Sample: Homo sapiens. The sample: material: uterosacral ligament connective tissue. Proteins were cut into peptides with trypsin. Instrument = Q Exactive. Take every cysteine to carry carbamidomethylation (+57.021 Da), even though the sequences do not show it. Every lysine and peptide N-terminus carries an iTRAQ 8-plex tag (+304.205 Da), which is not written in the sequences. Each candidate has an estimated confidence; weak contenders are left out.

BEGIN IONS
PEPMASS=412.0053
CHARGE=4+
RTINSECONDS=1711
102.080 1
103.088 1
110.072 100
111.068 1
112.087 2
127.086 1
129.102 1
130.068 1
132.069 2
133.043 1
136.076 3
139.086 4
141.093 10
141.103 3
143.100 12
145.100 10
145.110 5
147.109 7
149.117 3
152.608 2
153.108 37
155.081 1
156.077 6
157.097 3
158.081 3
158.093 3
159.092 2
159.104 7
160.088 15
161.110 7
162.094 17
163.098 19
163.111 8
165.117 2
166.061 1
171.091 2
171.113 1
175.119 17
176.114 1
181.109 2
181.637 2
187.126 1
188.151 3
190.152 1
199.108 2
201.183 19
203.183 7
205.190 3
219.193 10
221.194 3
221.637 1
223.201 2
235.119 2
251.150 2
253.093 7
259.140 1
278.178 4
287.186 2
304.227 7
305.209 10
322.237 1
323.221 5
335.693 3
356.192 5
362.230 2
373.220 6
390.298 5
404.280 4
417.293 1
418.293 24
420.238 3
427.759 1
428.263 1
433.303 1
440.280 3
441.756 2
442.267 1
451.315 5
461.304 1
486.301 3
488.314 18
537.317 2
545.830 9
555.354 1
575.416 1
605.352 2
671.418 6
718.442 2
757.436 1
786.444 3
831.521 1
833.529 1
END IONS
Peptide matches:
1. LHN[+0.9840]GKLPTR: 98%
Modifications: deamidation on N3
Monoisotopic mass: 1643.9932 Da
Error: -0.7 ppm
Bond coverage: 6 of 8
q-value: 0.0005
Order not fixed by the main ion series: G4-K5, P7-T8
Matched peaks: 110.072 is imm(H) | 112.087 is imm(R-NH3) | 158.093 is y(1)-NH3 | 175.119 is y(1) | 259.140 is y(2)-NH3 | 278.178 is b(2)++ | 305.209 is whole tag | 335.693 is b(3)++ | 356.192 is y(3)-NH3 | 373.220 is y(3) | 390.298 is a(1) | 418.293 is b(1) | 486.301 is y(4) | 488.314 is y(6)++ | 537.317 is y(7)-NH3++ | 545.830 is y(7)++ | 555.354 is b(2) | 605.352 is y(8)-H2O++ | 718.442 is int N[+0.9840]GKL